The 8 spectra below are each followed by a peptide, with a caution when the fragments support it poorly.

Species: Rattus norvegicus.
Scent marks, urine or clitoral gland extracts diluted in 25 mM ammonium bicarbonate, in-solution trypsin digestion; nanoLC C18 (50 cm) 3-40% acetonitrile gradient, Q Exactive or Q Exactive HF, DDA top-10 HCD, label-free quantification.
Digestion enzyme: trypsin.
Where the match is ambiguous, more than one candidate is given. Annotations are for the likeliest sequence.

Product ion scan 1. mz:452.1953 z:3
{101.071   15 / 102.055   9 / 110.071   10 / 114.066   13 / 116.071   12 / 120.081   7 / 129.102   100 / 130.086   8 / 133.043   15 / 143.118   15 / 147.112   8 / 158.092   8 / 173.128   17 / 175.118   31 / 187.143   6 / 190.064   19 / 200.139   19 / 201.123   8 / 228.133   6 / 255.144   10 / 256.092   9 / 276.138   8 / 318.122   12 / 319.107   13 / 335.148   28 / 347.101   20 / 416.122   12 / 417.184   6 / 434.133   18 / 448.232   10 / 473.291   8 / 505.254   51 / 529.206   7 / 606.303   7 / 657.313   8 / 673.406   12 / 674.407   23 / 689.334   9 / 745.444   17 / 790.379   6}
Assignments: 175.118: y1, 335.148: y2, 448.232: y3, 505.254: y4, 606.303: y5, 347.101: b2, 434.133: b3, 158.092: y1-17, 318.122: y2-17, 416.122: b3-18, 529.206: b4-18, 190.064: a1, 319.107: a2, 102.055: Imm-E, 133.043: Imm-C(cam)
Putative peptide: [Carbamidomethyl]-C[Carbamidomethyl]ESLDSTGLC[Carbamidomethyl]R
P(correct): 70%

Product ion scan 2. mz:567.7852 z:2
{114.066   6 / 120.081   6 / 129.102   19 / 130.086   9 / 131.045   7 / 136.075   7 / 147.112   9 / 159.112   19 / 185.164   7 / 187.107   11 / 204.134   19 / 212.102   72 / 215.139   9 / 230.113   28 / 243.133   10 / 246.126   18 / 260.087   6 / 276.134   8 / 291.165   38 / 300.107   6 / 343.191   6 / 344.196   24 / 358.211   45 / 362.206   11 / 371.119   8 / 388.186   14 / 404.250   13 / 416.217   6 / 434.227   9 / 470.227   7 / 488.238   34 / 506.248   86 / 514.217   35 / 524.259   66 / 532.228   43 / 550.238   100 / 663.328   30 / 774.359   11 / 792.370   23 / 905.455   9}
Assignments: 147.112: y1, 204.134: y2, 291.165: y3, 404.250: y4, 663.328: y7, 792.370: y8, 905.455: y9, 131.045: b1, 230.113: b2, 129.102: y1-18, 130.086: y1-17, 187.107: y2-17, 774.359: y8-18, 212.102: b2-18, 260.087: internal GSD
Putative peptide: [Carbamyl]-SVIEGSDLSGK
P(correct): 90%
Modifications: carbamylation on the N-terminus | Matched intensity: 34% | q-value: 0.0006 | Taxon: Rattus norvegicus

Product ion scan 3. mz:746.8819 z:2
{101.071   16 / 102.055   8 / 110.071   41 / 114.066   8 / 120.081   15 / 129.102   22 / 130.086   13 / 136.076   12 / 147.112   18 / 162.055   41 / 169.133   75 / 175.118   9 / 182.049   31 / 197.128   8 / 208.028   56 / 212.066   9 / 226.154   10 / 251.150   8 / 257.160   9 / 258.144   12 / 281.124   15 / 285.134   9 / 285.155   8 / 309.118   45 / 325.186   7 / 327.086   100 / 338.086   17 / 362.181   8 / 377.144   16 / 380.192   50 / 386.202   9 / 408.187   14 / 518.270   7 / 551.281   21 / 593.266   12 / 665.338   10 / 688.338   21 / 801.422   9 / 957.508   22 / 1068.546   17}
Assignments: 147.112: y1, 551.281: y4, 688.338: y5, 801.422: y6, 957.508: y8, 212.066: b3, 309.118: b4, 408.187: b5, 593.266: b7, 129.102: y1-18, 130.086: y1-17, 257.160: y2-18, 258.144: y2-17, 386.202: y3-18, 1068.546: y9-17, 281.124: a4, 380.192: a5, 285.155: internal VQG, 325.186: internal PVQ, 101.071: Imm-Q, 102.055: Imm-E, 110.071: Imm-H, 120.081: Imm-F
Putative peptide: GD[Dehydrated]GPVQGVIHFEQK
P(correct): 85%
Modifications: dehydration on D2 | Matched intensity: 49% | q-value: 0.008

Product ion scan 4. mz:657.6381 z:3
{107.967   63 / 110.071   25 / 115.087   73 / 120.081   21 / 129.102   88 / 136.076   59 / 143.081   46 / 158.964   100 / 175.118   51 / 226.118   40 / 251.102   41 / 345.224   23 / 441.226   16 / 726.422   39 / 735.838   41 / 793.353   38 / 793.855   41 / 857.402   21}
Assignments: 175.118: y1, 345.224: y3, 726.422: y7, 735.838: y13^2, 793.353: y14^2, 857.402: y15^2, 143.081: b2, 115.087: a2, 120.081: Imm-F, 793.855: y14^2 M+1
Putative peptide: AADKDNC[Carbamidomethyl]FATEGPNLVAR plus a sodium ion in place of a proton (+21.982 Da), site not determined
P(correct): 40%

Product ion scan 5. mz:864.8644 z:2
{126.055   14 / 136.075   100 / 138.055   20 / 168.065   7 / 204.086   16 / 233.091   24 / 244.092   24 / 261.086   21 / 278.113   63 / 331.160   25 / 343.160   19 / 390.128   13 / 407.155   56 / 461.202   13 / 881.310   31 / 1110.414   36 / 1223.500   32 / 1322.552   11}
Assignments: 331.160: y3, 881.310: y7, 1110.414: y9, 1223.500: y10, 278.113: b2, 407.155: b3, 261.086: b2-17, 390.128: b3-17, 244.092: internal NE, 343.160: internal NEV, 136.075: Imm-Y
Putative peptide: YNEVLTQC[Carbamidomethyl]C[Carbamidomethyl]TESD[Dehydrated]K
P(correct): 35%

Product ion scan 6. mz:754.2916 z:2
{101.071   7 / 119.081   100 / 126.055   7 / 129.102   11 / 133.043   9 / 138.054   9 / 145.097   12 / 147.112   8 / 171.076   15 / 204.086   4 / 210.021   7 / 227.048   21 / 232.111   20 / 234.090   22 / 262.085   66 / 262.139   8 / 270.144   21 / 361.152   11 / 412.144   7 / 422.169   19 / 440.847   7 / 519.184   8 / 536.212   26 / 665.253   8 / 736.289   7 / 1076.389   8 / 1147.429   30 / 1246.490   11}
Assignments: 147.112: y1, 262.139: y2, 422.169: y3, 536.212: y4, 665.253: y5, 736.289: y6, 1076.389: y9, 1147.429: y10, 1246.490: y11, 262.085: b2, 361.152: b3, 129.102: y1-18, 519.184: y4-17, 234.090: a2, 412.144: internal AD[Dehydrated]EN, 133.043: Imm-C(cam)
Putative peptide: TC[Carbamidomethyl]VAD[Dehydrated]ENAENC[Carbamidomethyl]DK
P(correct): 75%
Close rivals: TC[Carbamidomethyl]VADE[Dehydrated]NAENC[Carbamidomethyl]DK (10%)
Taxon: Rattus norvegicus

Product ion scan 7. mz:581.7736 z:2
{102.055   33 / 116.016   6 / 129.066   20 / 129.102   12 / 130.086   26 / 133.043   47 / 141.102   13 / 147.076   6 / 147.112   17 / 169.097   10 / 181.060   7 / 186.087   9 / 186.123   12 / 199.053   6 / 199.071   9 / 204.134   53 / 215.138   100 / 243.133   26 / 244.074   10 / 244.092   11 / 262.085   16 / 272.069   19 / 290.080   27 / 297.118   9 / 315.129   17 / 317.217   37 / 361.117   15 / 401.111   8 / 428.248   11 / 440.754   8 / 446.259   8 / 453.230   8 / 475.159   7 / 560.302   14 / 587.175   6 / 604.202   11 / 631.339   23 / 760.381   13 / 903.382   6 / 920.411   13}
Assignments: 147.112: y1, 446.259: y3, 560.302: y4, 631.339: y5, 760.381: y6, 920.411: y7, 243.133: b2, 129.102: y1-18, 130.086: y1-17, 428.248: y3-18, 903.382: y7-17, 215.138: a2, 297.118: internal EAN-18, 315.129: internal EAN, 361.117: internal C[Carbamidomethyl]EA, 475.159: internal C[Carbamidomethyl]EAN, 102.055: Imm-E, 133.043: Imm-C(cam)
Putative peptide: LEC[Carbamidomethyl]EANE[Carbamidomethyl]IK
P(correct): 45%

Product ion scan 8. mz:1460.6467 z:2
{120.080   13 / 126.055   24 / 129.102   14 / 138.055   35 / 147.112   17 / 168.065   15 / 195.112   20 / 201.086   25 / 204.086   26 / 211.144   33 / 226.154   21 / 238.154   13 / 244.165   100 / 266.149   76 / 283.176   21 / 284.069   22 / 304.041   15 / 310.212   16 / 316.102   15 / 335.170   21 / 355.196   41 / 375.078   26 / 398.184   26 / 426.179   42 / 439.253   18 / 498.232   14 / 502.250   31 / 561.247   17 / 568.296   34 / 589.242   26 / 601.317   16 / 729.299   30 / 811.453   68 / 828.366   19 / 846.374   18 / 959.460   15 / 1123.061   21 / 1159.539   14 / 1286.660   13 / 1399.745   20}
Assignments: 147.112: y1, 244.165: y2, 502.250: y4, 601.317: y5, 811.453: y7, 1286.660: y11, 1399.745: y12, 1123.061: y20^2, 304.041: b2, 375.078: b3, 129.102: y1-18, 226.154: y2-18, 355.196: y3-18, 266.149: internal PPA, 310.212: internal PLV, 426.179: internal PPAC[Carbamidomethyl], 439.253: internal PLVE, 568.296: internal PLVEE, 589.242: internal PPAC[Carbamidomethyl]Y, 120.080: Imm-F
Putative peptide: C[Pyro-carbamidomethyl]C[Carbamidomethyl]AEGDPPAC[Carbamidomethyl]YGTVLAEFQPLVEEPK
P(correct): 40%